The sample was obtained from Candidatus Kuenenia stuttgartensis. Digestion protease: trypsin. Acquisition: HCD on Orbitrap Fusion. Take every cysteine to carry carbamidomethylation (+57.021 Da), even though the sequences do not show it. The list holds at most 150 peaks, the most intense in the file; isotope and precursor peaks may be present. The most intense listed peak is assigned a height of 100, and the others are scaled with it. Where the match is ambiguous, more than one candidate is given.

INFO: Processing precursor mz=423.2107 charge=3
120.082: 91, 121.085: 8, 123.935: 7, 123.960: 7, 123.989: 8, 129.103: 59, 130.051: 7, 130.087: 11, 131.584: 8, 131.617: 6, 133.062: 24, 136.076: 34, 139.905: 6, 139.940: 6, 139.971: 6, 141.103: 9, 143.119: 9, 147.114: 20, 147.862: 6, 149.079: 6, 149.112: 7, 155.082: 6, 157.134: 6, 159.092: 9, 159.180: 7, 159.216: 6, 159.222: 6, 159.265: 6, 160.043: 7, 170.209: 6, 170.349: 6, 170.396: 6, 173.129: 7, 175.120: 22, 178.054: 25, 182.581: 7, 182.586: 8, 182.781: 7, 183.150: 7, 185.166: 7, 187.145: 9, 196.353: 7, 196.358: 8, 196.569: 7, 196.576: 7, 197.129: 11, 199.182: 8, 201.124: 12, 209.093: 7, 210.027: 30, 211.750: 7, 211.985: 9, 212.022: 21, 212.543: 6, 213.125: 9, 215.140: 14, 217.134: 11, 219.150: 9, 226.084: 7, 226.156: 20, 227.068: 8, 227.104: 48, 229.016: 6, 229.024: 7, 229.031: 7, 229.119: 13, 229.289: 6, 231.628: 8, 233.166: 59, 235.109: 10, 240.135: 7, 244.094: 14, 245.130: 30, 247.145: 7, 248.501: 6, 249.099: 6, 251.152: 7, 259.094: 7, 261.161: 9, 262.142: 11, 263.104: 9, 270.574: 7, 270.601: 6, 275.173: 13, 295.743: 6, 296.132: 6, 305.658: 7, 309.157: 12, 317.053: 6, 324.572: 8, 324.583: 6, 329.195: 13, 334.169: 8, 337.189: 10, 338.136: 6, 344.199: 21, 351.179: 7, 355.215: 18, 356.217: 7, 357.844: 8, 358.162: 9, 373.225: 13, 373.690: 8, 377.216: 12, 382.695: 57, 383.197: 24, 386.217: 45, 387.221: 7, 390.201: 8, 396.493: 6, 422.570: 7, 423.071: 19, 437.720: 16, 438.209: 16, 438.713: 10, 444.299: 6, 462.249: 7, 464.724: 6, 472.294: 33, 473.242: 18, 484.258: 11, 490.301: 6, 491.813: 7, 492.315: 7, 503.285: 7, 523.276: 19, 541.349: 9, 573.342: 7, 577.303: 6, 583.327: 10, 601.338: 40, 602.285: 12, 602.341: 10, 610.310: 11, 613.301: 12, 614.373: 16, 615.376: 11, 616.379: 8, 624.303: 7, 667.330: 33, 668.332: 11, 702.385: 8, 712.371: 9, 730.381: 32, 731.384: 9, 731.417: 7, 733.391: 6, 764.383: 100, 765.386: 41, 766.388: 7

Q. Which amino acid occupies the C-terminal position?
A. R (arginine).

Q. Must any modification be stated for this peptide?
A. The answer is no.

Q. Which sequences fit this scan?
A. LFDQPGSHGPGR (prob. 99%)

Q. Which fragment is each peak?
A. y8 at 764.383, imm F at 120.082, a2 at 233.166, y8++ at 382.695, y4 at 386.217, y8 isotope at 765.386, y7 at 667.330, y8++ isotope at 383.197, y1 at 175.120, y5 at 523.276, y9-NH3++ at 438.209, y9-H2O++ at 437.720, y3 at 329.195, y5++ at 262.142, y6 at 610.310, y7 isotope at 668.332, y9-NH3++ isotope at 438.713, b2 at 261.161, y8-H2O++ at 373.690, imm F isotope at 121.085, y7++ at 334.169, y6++ at 305.658, y8 2nd isotope at 766.388, y4 isotope at 387.221

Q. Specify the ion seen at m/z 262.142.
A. What appears at m/z 262.142 is y5++, namely the last 5 residues (HGPGR), charge 2+.

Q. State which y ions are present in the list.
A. y1, y3, y4, y5, y6, y7 and y8.

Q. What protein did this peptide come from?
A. Putative (Monoheme) protein (KsCSTR_07950, A0A6G7GLE7, Kuenenia stuttgartiensis), residues 171 to 182; the same sequence is also encoded elsewhere (other genes: 2).